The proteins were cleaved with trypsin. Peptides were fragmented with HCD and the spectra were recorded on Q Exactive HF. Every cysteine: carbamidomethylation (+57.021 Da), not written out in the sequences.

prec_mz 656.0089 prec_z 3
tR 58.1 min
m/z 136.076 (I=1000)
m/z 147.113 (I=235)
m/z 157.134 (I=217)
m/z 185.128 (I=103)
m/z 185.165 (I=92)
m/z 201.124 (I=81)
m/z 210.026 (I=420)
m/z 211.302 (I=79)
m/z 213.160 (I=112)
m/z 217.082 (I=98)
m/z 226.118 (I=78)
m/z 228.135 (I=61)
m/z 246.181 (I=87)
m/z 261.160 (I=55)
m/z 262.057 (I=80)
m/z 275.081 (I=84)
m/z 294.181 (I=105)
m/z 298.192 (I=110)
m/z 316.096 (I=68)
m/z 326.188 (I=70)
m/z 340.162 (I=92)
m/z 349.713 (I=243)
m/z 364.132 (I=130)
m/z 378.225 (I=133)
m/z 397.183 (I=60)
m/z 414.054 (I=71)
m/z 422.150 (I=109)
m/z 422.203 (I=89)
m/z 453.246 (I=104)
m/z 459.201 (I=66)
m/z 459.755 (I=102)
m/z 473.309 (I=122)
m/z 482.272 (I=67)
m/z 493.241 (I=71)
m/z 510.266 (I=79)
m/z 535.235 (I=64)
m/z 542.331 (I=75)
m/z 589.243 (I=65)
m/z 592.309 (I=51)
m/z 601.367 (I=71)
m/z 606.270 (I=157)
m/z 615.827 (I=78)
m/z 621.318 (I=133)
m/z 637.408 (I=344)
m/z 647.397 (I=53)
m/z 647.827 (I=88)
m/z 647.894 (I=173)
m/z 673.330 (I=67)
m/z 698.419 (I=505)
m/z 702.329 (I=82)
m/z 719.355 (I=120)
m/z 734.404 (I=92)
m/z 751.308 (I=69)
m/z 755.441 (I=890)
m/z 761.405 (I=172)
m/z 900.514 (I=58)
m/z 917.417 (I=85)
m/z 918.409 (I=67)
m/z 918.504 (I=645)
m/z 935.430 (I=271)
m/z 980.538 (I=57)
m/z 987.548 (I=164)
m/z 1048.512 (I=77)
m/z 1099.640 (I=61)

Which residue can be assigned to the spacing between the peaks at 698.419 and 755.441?
The interval measures 57.022 and matches glycine (G), residue mass 57.021.

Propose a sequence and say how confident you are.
{"ALNCFLTDIYGPQNIVK": "confident, 99%"}

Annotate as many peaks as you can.
imm Y (136.076), y1 (147.113), a2 (157.134), b2 (185.128), internal IV-CO (185.165), internal IV (213.160), internal TD (217.082), internal PQ (226.118), internal LN (228.135), y2 (246.181), internal FL (261.160), internal NC (275.081), internal PQN (340.162), y6(2+) (349.713), y7(2+) (378.225), internal GPQN (397.183), internal NCF (422.150), internal PQNI (453.246), b4 (459.201), y8(2+) (459.755), y4 (473.309), internal LNCF (535.235), b5-NH3 (589.243), y5 (601.367), b5 (606.270), y11-NH3(2+) (615.827), y6 (698.419), b6-NH3 (702.329), b6 (719.355), y7 (755.441), b8-H2O (917.417), b8-NH3 (918.409), y8 (918.504), b8 (935.430), b9 (1048.512)

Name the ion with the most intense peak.
The signal at m/z 136.076 corresponds to imm Y, namely the immonium ion of tyrosine.